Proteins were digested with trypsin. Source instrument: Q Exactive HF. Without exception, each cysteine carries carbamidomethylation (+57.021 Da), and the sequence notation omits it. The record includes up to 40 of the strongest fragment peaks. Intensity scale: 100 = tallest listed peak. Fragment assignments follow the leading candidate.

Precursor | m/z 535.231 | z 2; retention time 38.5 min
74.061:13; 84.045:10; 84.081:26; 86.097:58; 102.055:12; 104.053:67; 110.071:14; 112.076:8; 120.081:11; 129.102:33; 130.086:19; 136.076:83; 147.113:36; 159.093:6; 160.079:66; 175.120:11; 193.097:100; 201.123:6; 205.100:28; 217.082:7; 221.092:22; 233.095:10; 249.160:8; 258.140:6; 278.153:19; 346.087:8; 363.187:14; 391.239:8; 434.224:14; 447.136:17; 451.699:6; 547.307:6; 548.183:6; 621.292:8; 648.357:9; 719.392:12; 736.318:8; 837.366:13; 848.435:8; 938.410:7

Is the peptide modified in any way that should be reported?
No, nothing to report.

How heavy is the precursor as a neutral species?
That works out to 1068.447 Da: (m/z − 1.00728) × 2.

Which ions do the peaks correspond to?
147.113 y1; 278.153 y2; 391.239 y3; 621.292 y5; 736.318 y6; 837.366 y7; 938.410 y8; 233.095 b2; 129.102 y1-H2O; 130.086 y1-NH3; 205.100 a2; 346.087 int. DDD; 447.136 int. TDDD; 74.061 Imm-T; 84.081 Imm-K-NH3; 86.097 Imm-L/I; 104.053 Imm-M

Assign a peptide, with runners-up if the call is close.
1. MTTDDDIMK | almost certain

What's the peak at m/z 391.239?
Assignment for m/z 391.239: y3, i.e. the last 3 residues (IMK), charge 1+.